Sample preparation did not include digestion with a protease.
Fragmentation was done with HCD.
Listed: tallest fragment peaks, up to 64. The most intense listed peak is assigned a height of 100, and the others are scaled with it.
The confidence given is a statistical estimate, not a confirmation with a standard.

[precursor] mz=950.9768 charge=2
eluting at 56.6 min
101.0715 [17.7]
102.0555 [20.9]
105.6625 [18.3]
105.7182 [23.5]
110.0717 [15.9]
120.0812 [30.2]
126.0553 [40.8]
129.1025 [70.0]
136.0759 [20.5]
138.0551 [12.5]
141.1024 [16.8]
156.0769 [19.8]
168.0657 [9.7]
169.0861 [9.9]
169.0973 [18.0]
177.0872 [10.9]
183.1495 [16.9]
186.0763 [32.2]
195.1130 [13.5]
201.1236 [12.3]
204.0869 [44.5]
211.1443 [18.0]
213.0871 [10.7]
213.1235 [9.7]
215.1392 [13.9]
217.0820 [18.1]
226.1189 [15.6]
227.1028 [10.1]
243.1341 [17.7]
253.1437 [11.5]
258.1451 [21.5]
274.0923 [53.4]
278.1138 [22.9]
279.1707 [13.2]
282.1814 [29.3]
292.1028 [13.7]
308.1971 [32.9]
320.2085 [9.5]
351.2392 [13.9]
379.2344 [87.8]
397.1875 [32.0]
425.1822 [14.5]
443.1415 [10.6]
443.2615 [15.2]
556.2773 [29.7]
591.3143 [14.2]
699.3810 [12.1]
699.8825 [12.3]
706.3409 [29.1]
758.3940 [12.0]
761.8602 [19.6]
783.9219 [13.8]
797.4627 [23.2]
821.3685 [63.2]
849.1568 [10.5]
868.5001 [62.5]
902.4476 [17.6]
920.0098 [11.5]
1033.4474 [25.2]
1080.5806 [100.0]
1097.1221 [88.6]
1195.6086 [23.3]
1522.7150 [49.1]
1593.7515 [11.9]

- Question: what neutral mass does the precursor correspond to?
  Computed: 1899.939 Da. Method: (m/z − 1.00728) × 2.

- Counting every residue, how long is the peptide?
  The peptide is 19 residues long.

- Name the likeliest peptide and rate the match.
  PPLAPDDDPDAPAAQLARA - 99%

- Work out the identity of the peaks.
  - y8, 797.4627
- y9, 868.5001
- y11, 1080.5806
- y12, 1195.6086
- y15, 1522.7150
- y15 2+, 761.8602
- y16, 1593.7515
- y18 2+, 902.4476
- b2, 195.1130
- b3, 308.1971
- b4, 379.2344
- b6, 591.3143
- b7, 706.3409
- b8, 821.3685
- b10, 1033.4474
- a4, 351.2392
- internal PLA, 282.1814
- internal PDDD, 443.1415
- imm Q, 101.0715

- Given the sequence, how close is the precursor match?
  That is an error of +3.4 ppm, since the calculated m/z is 950.9736.

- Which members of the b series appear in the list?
  b2, b3, b4, b6, b7, b8 and b10.

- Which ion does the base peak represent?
  m/z 1080.5806 is y11: the last 11 residues (PDAPAAQLARA), charge 1+.